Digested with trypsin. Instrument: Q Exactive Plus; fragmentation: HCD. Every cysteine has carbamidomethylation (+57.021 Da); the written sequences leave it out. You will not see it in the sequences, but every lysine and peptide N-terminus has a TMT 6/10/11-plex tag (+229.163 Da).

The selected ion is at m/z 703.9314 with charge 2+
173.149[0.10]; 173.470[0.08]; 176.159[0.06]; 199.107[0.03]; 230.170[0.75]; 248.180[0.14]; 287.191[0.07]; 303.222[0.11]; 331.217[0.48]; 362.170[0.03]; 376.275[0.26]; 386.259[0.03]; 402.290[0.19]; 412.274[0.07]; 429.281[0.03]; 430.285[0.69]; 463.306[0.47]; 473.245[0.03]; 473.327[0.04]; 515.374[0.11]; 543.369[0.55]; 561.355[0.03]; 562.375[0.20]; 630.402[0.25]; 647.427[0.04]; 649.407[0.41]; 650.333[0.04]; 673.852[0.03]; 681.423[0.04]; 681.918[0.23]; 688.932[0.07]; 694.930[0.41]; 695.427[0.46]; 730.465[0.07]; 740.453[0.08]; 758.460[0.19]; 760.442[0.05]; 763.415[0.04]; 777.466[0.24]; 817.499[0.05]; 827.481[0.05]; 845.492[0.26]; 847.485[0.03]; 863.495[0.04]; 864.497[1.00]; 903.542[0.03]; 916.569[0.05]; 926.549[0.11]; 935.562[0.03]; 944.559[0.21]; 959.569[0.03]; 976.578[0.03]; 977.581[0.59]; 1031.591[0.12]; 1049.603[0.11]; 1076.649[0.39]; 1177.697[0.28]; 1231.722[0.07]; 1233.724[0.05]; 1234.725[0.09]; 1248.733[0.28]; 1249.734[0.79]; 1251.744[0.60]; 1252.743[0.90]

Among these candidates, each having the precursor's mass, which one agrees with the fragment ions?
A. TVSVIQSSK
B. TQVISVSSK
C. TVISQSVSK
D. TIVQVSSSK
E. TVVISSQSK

The answer is TVISQSVSK, option C. Per candidate, the matched b and y ions number 8 for A, 8 for B, 16 for C, 8 for D and 8 for E.

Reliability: secure
Identified fragments: y6 = 864.497, tag ion = 230.170, b2 = 430.285, y7 = 977.581, b3 = 543.369, b1 = 331.217, y2 = 463.306, prec-NH3++ = 695.427, y4 = 649.407, prec-H2O++ = 694.930, y8 = 1076.649, b6 = 845.492, y1 = 376.275, b4 = 630.402, y5 = 777.466, b7 = 944.559, y3 = 562.375, b5 = 758.460, a2 = 402.290, b8 = 1031.591, a1 = 303.222, b7-H2O = 926.549, a3 = 515.374, b5-H2O = 740.453, a5 = 730.465, b2-H2O = 412.274, y5-NH3 = 760.442, b6-H2O = 827.481, a7 = 916.569, a6 = 817.499, y7-H2O = 959.569